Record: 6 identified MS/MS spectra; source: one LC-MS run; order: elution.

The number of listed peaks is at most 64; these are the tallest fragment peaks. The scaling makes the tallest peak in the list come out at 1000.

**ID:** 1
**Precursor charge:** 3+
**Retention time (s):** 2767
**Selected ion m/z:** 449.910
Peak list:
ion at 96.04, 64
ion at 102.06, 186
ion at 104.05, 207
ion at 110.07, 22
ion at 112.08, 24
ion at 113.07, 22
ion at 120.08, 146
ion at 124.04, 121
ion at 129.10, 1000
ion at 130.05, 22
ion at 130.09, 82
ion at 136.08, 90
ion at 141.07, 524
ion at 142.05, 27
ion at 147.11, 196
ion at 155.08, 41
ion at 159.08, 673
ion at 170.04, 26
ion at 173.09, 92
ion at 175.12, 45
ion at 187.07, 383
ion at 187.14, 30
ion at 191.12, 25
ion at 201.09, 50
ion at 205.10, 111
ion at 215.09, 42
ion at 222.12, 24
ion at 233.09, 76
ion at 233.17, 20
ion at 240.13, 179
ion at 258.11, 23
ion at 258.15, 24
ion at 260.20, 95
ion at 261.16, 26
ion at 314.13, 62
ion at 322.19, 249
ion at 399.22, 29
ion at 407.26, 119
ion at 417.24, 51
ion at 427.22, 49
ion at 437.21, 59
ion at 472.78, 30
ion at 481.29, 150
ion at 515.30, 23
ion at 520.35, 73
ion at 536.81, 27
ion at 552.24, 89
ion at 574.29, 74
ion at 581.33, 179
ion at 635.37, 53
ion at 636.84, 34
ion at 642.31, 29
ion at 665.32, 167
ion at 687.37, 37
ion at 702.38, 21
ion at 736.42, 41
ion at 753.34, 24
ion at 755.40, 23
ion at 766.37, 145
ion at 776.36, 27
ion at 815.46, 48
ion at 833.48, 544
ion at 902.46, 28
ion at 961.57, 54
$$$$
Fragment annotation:
  147.11 y1 +K
  260.20 y2 +L
  407.26 y3 +F
  520.35 y4 +I
  635.37 y5 +D
  736.42 y6 +T
  833.48 y7 +P
  417.24 y7++
  961.57 y8 +K
  481.29 y8++
  581.33 y10++ +AE
  187.07 b2 +GE
  258.11 b3 +A
  129.10 y1-H2O
  130.09 y1-NH3
  815.46 y7-H2O
  472.78 y8-NH3++
  536.81 y9-H2O++
  636.84 y11-H2O++
  159.08 a2
  173.09 internal EA-CO
  201.09 internal EA
  233.17 internal IF-CO
  240.13 internal EK-H2O
  258.15 internal EK
  261.16 internal IF
  314.13 internal PTD
  427.22 internal PTDI
  574.29 internal PTDIF
  687.37 internal PTDIFL
  102.06 imm E
  120.08 imm F
Likeliest peptide: GEAEKPTDIFLK
Confidence: secure
Other contenders: none
Formula: C61H98N14O20; Theoretical neutral mass: 1346.7082 Da

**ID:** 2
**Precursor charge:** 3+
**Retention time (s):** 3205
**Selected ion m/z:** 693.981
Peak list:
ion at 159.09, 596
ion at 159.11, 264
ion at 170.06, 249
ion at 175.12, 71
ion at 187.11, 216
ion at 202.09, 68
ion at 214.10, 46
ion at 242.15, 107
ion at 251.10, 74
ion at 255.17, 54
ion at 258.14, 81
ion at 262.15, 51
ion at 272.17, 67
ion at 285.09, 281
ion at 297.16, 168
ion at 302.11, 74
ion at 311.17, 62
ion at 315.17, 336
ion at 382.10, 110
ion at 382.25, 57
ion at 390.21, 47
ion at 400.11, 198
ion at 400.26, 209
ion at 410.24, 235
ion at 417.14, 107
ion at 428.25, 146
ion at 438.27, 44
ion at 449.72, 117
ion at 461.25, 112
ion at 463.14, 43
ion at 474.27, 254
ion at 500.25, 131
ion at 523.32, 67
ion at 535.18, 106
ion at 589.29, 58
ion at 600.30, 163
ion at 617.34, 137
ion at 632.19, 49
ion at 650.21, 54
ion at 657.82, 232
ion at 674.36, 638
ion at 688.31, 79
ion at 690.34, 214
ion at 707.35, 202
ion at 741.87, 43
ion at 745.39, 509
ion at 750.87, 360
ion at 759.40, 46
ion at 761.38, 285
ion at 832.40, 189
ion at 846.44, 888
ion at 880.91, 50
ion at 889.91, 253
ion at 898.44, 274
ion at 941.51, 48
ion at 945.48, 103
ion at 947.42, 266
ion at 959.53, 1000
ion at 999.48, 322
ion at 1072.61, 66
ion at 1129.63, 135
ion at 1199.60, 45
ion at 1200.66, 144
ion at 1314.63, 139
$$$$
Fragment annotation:
  175.12 y1 +R
  272.17 y2 +P
  474.27 y4 +TT
  589.29 y5 +D
  690.34 y6 +T
  761.38 y7 +A
  898.44 y8 +H
  449.72 y8++
  999.48 y9 +T
  500.25 y9++
  1199.60 y11 +SI
  600.30 y11++
  1314.63 y12 +D
  657.82 y12++
  707.35 y13++ +V
  750.87 y14++ +S
  832.40 y15++ +Y
  889.91 y16++ +D
  947.42 y17++ +D
  302.11 b2 +WD
  417.14 b3 +D
  741.87 y14-H2O++
  880.91 y16-H2O++
  688.31 precursor-NH3+++
  159.09 imm W
Likeliest peptide: WDDYSVDSITHATDTTPR
Confidence: secure
Other contenders: none
Formula: C89H130N24O34; Theoretical neutral mass: 2078.9181 Da
Further peaks fit a co-eluting peptide: SVAGILTAGGVAQSR (2+), giving b2 187.11, b3 258.14, y2 262.15, b4 315.17, y3 390.21, b5 428.25, y4 461.25, y6 617.34, y7 674.36, y8 745.39, y9 846.44, y10 959.53, y11 1072.61, y12 1129.63

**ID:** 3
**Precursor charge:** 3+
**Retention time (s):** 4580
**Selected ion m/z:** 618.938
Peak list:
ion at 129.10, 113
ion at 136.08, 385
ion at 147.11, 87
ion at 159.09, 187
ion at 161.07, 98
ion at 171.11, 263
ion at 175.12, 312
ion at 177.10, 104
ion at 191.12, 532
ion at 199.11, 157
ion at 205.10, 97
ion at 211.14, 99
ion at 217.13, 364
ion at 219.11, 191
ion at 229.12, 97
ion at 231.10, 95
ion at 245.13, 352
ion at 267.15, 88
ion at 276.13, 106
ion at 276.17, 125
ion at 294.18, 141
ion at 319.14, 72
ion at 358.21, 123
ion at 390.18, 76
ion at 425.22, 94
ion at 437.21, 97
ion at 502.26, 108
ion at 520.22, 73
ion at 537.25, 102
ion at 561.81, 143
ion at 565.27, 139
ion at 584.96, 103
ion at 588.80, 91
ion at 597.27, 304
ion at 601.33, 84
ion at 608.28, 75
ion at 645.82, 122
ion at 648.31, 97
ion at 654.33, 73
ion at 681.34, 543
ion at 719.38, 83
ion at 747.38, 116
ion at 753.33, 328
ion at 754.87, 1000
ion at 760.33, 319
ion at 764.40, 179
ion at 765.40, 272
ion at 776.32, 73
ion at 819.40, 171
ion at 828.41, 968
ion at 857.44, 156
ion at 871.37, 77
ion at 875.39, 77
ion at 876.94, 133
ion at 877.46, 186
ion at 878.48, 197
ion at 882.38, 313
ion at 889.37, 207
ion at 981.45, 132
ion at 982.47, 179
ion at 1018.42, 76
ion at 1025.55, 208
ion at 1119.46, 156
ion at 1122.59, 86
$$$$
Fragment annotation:
  147.11 y1 +K
  294.18 y2 +F
  425.22 y3 +M
  597.27 y5 +GD
  760.33 y6 +Y
  889.37 y7 +E
  1018.42 y8 +E
  1119.46 y9 +T
  219.11 b2 +AF
  276.13 b3 +G
  537.25 b5 +FN
  608.28 b6 +A
  129.10 y1-H2O
  871.37 y7-H2O
  520.22 b5-NH3
  191.12 a2
  319.14 internal GFN
  390.18 internal GFNA
  136.08 imm Y
Likeliest peptide: AFGFNAQTEEYGDMFK
Confidence: secure
Other contenders: none
Formula: C84H115N19O27S; Theoretical neutral mass: 1853.7931 Da
Further peaks fit a co-eluting peptide: GMETEVEVVEGMQFDR (3+), giving y1 175.12, y3 437.21, y4 565.27, y6 753.33, y7 882.38, y8 981.45

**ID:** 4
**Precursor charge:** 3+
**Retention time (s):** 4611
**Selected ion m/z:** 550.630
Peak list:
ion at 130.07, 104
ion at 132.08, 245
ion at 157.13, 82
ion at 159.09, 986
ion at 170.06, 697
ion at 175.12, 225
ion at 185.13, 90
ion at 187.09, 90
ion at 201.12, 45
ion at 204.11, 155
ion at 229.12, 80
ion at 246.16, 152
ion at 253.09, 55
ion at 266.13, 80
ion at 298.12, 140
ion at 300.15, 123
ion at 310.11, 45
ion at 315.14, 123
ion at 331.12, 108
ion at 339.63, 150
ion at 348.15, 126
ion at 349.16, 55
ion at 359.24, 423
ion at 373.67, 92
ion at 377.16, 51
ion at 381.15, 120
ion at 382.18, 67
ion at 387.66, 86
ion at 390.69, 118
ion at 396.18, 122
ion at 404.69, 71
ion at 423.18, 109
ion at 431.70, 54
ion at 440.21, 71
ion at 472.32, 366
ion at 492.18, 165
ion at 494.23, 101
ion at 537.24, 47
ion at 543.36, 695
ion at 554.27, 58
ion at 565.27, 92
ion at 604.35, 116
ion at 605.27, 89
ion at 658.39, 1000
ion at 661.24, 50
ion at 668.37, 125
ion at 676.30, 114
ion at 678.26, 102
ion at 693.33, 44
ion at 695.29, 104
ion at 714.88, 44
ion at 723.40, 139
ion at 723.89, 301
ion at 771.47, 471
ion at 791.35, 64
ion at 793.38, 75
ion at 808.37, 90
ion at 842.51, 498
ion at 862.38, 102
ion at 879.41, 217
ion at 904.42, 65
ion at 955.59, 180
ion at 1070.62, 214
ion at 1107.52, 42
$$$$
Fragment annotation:
  175.12 y1 +R
  246.16 y2 +A
  359.24 y3 +I
  472.32 y4 +L
  543.36 y5 +A
  658.39 y6 +D
  771.47 y7 +L
  842.51 y8 +A
  955.59 y9 +L
  1070.62 y10 +D
  604.35 y11++ +H
  668.37 y13++ +AG
  315.14 b2 +WQ
  695.29 b6
  348.15 b6++
  808.37 b7 +L
  404.69 b7++
  879.41 b8 +A
  440.21 b8++
  1107.52 b10 +LD
  554.27 b10++
  723.40 y14-H2O++
  723.89 y14-NH3++
  298.12 b2-NH3
  678.26 b6-NH3
  339.63 b6-NH3++
  791.35 b7-NH3
  396.18 b7-NH3++
  862.38 b8-NH3
  431.70 b8-NH3++
  157.13 internal LA-CO
  185.13 internal LA
  201.12 internal DL-CO
  229.12 internal DL
  253.09 internal HD
  266.13 internal AGH
  300.15 internal DLA
  310.11 internal GHD
  381.15 internal AGHD
  159.09 imm W
Likeliest peptide: WQAGHDLALDALIAR
Confidence: secure
Other contenders: none
Formula: C74H116N22O21; Theoretical neutral mass: 1648.8685 Da

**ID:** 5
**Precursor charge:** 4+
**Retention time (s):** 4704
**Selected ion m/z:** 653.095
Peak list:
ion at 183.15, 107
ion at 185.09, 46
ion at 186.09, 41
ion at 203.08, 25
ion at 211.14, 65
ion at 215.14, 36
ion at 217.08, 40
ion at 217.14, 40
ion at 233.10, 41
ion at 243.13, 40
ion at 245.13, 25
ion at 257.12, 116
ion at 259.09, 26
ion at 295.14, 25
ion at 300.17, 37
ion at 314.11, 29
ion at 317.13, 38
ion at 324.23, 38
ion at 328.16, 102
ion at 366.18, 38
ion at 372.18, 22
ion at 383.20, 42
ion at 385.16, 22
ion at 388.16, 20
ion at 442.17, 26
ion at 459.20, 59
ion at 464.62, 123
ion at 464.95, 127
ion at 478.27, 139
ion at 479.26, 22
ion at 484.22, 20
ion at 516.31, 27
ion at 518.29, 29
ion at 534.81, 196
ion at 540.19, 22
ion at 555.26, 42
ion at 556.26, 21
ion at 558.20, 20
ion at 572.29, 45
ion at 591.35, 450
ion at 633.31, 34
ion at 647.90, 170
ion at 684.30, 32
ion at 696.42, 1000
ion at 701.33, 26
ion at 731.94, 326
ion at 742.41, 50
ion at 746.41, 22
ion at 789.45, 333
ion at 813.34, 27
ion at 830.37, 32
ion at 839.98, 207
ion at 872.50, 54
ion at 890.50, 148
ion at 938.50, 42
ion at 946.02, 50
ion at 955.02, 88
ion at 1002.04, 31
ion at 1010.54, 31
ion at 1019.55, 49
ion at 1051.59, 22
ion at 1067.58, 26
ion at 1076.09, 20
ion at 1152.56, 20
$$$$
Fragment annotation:
  516.31 y4
  742.41 y6 +PE
  478.27 y8++ +GR
  534.81 y9++ +I
  591.35 y10++ +L
  647.90 y11++ +I
  696.42 y12++ +P
  464.62 y12+++
  731.94 y13++ +A
  789.45 y14++ +D
  839.98 y15++ +T
  890.50 y16++ +T
  955.02 y17++ +E
  1019.55 y18++ +E
  1076.09 y19++ +L
  257.12 b3 +AAN
  328.16 b4 +A
  459.20 b5 +M
  572.29 b6 +L
  701.33 b7 +E
  830.37 b8 +E
  938.50 y8-NH3
  1051.59 y9-NH3
  946.02 y17-H2O++
  1010.54 y18-H2O++
  1067.58 y19-NH3++
  442.17 b5-NH3
  555.26 b6-NH3
  684.30 b7-NH3
  813.34 b8-NH3
  300.17 a4
  183.15 internal PI-CO
  186.09 internal AN
  203.08 internal AM
  211.14 internal PI
  215.14 internal LE-CO
  217.08 internal TD
  217.14 internal ML-CO
  243.13 internal LE
  245.13 internal ML
  259.09 internal EE
  317.13 internal NAM
  324.23 internal PIL
  372.18 internal LEE
  383.20 internal RPE
  388.16 internal ANAM
  464.95 y12+++ iso1
Likeliest peptide: AANAMLEETTDAPILIGRPEVIER
Confidence: secure
Other contenders: none
Formula: C112H189N31O38S; Theoretical neutral mass: 2608.3531 Da

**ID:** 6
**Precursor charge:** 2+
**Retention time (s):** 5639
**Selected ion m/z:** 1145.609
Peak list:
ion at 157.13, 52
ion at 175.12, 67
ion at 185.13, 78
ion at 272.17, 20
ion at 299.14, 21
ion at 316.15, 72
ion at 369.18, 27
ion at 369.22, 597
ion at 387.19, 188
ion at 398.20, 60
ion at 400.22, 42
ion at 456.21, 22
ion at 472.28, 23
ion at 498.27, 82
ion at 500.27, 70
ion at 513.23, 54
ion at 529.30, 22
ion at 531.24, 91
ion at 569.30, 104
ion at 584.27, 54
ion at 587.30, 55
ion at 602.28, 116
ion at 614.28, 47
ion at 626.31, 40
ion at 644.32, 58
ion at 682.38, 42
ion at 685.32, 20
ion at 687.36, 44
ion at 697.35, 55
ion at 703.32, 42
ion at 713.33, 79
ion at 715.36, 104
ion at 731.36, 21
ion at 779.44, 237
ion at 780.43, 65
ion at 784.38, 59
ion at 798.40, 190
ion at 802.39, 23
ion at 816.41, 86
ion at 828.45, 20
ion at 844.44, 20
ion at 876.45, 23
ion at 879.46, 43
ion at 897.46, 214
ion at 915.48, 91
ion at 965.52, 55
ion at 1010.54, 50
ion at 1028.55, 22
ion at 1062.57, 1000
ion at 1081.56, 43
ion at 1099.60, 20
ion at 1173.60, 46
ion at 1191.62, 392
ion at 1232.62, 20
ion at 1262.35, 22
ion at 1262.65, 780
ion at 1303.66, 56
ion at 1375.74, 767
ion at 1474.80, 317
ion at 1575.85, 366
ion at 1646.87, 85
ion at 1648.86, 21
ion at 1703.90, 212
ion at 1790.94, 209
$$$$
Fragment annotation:
  175.12 y1 +R
  272.17 y2 +P
  369.22 y3 +P
  498.27 y4 +E
  569.30 y5 +A
  682.38 y6 +L
  779.44 y7 +P
  965.52 y8 +W
  1062.57 y9 +P
  1191.62 y10 +E
  1262.65 y11 +A
  1375.74 y12 +I
  1474.80 y13 +V
  1575.85 y14 +T
  1646.87 y15 +A
  1703.90 y16 +G
  1790.94 y17 +S
  185.13 b2 +AI
  387.19 b4 +SD
  500.27 b5 +L
  587.30 b6 +S
  644.32 b7 +G
  715.36 b8 +A
  816.41 b9 +T
  915.48 b10 +V
  1028.55 b11 +I
  1099.60 b12 +A
  1173.60 y10-H2O
  369.18 b4-H2O
  626.31 b7-H2O
  697.35 b8-H2O
  798.40 b9-H2O
  897.46 b10-H2O
  1010.54 b11-H2O
  157.13 a2
  472.28 a5
  687.36 a8
  316.15 internal ISD
Likeliest peptide: AISDLSGATVIAEPWPLAEPPR
Confidence: secure
Other contenders: none
Formula: C104H164N26O32; Theoretical neutral mass: 2289.2005 Da

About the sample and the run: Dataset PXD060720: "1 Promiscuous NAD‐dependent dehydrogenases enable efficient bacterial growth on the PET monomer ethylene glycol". The biological source of the sample is Paracoccus denitrificans SD1. Cell pellets lysed in detergent with heat and sonication, reduced (TCEP), alkylated (iodoacetamide), SP3 cleanup and tryptic digest, C18 desalting; nanoLC C18 reversed-phase, Orbitrap, data-independent acquisition. The sample: material: cells. Enzymatic digestion was performed using trypsin. Fragmentation by HCD; spectra measured on Orbitrap Exploris 480.